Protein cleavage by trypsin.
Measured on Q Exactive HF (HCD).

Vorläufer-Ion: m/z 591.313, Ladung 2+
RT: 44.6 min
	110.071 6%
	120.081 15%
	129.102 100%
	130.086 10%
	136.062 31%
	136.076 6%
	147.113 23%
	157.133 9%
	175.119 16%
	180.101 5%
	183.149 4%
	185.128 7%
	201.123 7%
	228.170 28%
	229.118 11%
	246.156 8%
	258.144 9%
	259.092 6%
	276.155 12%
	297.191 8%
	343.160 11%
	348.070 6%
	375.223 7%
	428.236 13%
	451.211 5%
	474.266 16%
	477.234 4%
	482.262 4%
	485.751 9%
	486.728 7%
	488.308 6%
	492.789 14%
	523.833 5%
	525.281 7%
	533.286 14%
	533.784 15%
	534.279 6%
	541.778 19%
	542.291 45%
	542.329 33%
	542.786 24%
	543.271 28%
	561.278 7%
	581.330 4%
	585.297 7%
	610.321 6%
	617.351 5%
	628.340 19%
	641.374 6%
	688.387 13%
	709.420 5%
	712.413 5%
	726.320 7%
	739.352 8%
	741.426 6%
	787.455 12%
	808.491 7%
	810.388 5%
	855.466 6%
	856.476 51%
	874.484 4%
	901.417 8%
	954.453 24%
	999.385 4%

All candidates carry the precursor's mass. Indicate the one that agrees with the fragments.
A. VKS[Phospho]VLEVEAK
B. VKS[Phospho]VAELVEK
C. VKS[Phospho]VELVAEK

(B)
Matched fragment ions of the b and y series: 6 for A, 10 for B and 7 for C.

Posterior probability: 99%
Marked peaks: 147.113: y_1, 276.155: y_2, 375.223: y_3, 488.308: y_4, 617.351: y_5, 688.387: y_6, 787.455: y_7, 954.453: y_8, 541.778: y_9 2+, 228.170: b_2, 129.102: y_1-H2O, 130.086: y_1-NH3, 258.144: y_2-H2O, 856.476: y_8-H3PO4, 492.789: y_9-H3PO4 2+, 297.191: b_3-H3PO4, 709.420: b_7-H3PO4, 808.491: b_8-H3PO4, 542.329: precursor-H3PO4 2+